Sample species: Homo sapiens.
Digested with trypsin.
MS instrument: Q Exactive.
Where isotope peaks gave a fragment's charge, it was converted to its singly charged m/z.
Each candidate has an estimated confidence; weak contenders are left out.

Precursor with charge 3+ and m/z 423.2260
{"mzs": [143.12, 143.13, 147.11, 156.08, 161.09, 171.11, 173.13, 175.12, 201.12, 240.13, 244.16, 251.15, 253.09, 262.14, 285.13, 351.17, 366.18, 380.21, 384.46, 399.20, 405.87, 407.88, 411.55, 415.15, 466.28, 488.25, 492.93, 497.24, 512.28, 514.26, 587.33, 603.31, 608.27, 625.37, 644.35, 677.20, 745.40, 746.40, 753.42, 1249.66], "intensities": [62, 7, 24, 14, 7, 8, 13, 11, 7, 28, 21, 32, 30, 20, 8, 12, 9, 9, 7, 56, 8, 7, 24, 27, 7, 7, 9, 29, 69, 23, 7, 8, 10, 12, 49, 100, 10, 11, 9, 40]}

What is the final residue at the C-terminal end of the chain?
K (lysine).

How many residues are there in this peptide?
10 amino acid residues.

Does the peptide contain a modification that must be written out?
None.

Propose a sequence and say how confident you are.
* EKEQQLLHDK, probability 99%

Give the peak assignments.
147.11: y1
240.13: b2-H2O
262.14: y2
366.18: LHD internal
380.21: y9+++
399.20: y3
497.24: b4-H2O
512.28: y4
625.37: y5
753.42: y6